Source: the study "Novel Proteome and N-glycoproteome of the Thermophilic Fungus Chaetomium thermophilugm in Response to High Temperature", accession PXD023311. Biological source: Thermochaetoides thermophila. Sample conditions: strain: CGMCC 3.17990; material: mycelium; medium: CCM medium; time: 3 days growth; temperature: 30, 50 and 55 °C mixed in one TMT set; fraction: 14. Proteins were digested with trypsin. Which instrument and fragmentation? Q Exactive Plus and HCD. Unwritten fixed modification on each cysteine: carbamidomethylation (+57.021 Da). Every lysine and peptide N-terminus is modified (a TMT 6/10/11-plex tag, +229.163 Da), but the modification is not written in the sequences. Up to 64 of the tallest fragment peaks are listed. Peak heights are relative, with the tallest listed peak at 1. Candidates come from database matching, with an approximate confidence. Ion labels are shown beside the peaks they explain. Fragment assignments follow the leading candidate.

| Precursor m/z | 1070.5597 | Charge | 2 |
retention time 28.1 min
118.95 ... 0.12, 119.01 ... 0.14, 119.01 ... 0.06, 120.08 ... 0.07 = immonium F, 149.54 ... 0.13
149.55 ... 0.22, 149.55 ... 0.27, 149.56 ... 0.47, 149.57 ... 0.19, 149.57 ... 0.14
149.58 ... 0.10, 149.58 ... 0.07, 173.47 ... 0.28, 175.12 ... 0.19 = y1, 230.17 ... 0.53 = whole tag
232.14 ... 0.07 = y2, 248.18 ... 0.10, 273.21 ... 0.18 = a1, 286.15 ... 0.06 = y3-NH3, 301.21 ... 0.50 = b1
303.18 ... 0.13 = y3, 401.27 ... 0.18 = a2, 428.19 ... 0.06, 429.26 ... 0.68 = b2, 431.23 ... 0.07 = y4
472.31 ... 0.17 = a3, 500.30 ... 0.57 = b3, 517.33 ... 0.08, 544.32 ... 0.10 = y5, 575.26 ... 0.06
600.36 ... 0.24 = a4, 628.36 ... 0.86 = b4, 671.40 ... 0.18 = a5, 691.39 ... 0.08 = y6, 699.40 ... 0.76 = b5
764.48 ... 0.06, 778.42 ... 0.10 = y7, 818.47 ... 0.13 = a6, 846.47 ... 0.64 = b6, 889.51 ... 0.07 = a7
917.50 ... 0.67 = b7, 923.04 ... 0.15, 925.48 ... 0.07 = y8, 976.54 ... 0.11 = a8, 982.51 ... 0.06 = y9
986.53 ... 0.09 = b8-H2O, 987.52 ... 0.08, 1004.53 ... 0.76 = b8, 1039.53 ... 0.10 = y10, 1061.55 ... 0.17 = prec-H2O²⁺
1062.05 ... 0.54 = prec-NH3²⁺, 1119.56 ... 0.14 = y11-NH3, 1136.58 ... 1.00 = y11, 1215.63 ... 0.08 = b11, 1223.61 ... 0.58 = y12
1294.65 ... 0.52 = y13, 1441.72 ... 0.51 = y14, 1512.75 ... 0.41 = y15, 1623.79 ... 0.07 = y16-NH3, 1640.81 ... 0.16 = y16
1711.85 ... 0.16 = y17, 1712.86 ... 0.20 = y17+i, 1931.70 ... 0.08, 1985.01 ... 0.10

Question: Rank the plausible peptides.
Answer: AQAQAFASPGGFSFIQAGR (99%)

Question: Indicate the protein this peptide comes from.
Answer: Uncharacterized protein (CTHT_0051150, G0SDB2, Chaetomium thermophilum), residues 100 to 118.

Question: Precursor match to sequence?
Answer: From the calculated m/z, 1070.5605, an error of -0.7 ppm follows.

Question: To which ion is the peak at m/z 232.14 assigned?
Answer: The ion observed at m/z 232.14 is y2. It represents the last 2 residues (GR), charge 1+.

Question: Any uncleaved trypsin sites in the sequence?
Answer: None.